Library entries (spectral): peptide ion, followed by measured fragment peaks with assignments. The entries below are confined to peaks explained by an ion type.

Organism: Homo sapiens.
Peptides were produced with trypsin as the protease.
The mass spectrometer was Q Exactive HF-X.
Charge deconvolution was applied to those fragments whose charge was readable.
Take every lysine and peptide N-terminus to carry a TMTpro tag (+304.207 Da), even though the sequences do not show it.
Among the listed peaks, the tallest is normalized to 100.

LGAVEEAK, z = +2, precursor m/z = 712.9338
228.135:10 internal-GAV
305.214:98 cleaved tag
390.304:59 a1
418.299:100 b1
451.320:90 y1
475.321:52 b2
518.362:27 a3
522.358:63 y2
546.358:95 b3
617.431:16 a4
645.427:60 b4
651.401:31 y3
774.469:61 b5
780.444:42 y4
879.511:28 y5
903.512:51 b6
974.548:32 b7
1007.570:42 y7
Est. probability: 99%

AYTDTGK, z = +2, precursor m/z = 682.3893
136.076:10 imm. Y
305.214:52 cleaved tag
348.257:30 a1
376.252:100 b1
451.321:46 y1
508.342:37 y2
511.320:14 a2
539.316:40 b2
609.390:65 y3
640.364:18 b3
724.418:25 y4
755.392:79 b4
825.465:23 y5
856.440:18 b5
913.463:12 b6
988.529:31 y6
Est. probability: 99%